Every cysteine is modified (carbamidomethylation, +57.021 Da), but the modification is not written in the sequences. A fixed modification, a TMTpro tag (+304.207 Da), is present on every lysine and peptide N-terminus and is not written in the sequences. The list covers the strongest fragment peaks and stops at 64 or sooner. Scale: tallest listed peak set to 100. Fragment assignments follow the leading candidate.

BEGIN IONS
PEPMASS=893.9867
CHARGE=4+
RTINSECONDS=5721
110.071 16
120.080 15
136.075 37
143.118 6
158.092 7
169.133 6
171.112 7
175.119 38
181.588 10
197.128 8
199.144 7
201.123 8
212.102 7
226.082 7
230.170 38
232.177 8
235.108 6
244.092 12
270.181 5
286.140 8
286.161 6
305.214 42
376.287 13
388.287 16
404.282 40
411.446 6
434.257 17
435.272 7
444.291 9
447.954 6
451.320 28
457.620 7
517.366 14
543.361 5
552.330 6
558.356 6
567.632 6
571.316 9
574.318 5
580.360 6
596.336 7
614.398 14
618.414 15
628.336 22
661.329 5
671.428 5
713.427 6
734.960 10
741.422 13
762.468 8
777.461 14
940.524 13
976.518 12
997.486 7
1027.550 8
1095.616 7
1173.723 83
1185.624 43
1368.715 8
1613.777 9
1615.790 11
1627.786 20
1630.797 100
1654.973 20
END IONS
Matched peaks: y1 = 175.119, y4 = 444.291, y5 = 543.361, y6 = 614.398, y7 = 777.461, y8 = 940.524, y9 = 1027.550, y11 = 1185.624, b1 = 434.257, b2 = 571.316, b2(2+) = 286.161, b3 = 628.336, b4 = 741.422, b5 = 1173.723, b8(2+) = 734.960, b10 = 1654.973, b10(3+) = 552.330, y1-NH3 = 158.092, a4 = 713.427, internal GL-CO = 143.118, internal PV-CO = 169.133, internal GL = 171.112, internal PV = 197.128, internal VV = 199.144, internal YA = 235.108, internal DQ = 244.092, internal VAV = 270.181, internal VGE = 286.140, imm. H = 110.071, imm. Y = 136.075, whole tag = 305.214
First choice: EHGLKPVVGEVYDQDIGTSYYAVAVVR
Match probability: 0.99
Other possibilities: none
Modified residues: only the fixed ones | Calculated mass: 3571.9172 Da | Error: +0.1 ppm | Explained intensity: 52% | Backbone bonds with an ion: 15 of 26 | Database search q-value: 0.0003 | Source protein: Melanotransferrin (Meltf, Q9R0R1) | Measured neutral mass: 3571.918 Da

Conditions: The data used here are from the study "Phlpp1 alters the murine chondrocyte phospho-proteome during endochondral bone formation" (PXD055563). The sample was taken from Mus musculus. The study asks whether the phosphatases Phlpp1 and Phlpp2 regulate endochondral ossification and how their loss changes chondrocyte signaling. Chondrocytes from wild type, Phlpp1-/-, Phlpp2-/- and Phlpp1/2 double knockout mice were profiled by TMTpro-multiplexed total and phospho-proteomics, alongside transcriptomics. Conditions of this sample: material: chondrocytes; extract: total protein (unenriched); fraction: 04. The peptides result from digestion with trypsin. The measurements were made on Orbitrap Fusion Lumos.